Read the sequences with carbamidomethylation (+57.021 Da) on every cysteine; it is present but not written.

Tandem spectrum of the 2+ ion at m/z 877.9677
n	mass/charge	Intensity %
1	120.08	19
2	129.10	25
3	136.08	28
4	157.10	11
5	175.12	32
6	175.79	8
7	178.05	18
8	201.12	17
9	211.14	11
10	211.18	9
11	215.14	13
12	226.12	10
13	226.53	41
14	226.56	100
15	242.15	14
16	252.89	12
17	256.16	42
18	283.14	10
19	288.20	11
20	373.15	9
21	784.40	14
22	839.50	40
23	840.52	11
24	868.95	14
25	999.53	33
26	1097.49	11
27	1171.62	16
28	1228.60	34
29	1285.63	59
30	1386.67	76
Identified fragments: 175.12 [y1], 288.20 [y2], 839.50 [y8], 999.53 [y9], 1228.60 [y12], 1285.63 [y13], 1386.67 [y14], 157.10 [b2], 256.16 [b3], 129.10 [a2], 868.95 [precursor-H2O(2+)], 215.14 [int. LT]
ID: VGVLTGGGDCPGLNAVIR
Match probability: 99%
Runners-up: none
Modified residues: only the fixed ones; Molecular formula: C74H127N23O24S; Calculated mass: 1753.9145 Da; Precursor mass error: +3.6 ppm; Explained intensity: 52%; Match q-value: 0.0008; Precursor neutral mass: 1753.921 Da; Order not fixed by the main ion series: V1-G2, G7-D9, P11-V16

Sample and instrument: The proteins were cleaved with trypsin. Acquisition was done on Orbitrap Exploris 480.